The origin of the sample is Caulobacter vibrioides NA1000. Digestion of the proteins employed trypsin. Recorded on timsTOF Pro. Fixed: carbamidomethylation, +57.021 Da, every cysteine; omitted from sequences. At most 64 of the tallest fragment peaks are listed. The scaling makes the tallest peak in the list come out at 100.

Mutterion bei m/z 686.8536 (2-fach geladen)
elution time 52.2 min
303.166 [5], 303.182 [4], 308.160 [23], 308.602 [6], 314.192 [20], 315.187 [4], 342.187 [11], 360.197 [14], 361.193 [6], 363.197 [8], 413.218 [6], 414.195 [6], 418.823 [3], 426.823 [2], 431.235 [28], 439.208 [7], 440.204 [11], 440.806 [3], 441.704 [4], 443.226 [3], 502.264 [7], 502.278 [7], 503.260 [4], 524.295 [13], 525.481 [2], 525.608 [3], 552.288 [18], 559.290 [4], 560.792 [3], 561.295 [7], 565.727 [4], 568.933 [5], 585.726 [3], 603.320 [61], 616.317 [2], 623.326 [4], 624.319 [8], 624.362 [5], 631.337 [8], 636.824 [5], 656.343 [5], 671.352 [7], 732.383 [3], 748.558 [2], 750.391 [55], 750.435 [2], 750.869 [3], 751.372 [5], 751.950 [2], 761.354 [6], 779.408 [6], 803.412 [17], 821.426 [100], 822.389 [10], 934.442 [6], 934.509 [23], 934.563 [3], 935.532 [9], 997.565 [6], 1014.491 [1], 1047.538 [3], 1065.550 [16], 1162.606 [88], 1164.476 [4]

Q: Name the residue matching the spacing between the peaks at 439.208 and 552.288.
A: The match is leucine or isoleucine (L/I): gap 113.080, residue mass 113.084.

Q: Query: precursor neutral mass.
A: 1371.693 Da, the result of (m/z minus 1.00728) times 2.

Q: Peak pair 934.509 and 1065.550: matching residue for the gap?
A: The peaks are 131.041 apart, matching methionine (M) with residue mass 131.040.

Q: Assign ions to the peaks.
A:
mz,ion
303.182,y_3
308.160,b_3
342.187,y_4-H2O
360.197,y_4
413.218,int. PMIA
431.235,y_5
439.208,b_4
502.278,y_6
552.288,b_5
603.320,y_7
623.326,b_6
631.337,y_13^2+
732.383,y_8-H2O
750.391,y_8
803.412,y_9-H2O
821.426,y_9
934.509,y_10
1047.538,y_11-H2O
1065.550,y_11
1162.606,y_12

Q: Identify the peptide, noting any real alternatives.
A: (pyro)-QVPMIAFTAAGGAR [99%]

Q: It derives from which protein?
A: Acetyl-coenzyme A carboxylase carboxyl transferase subunit beta (accD, B8H660), residues 174 to 187.

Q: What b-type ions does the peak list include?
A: b3, b4, b5 and b6.

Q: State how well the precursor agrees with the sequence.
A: Since the calculated m/z is 686.8557, the error works out to -3.1 ppm.

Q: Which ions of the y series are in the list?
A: y3, y4, y5, y6, y7, y8, y9, y10, y11, y12 and y13.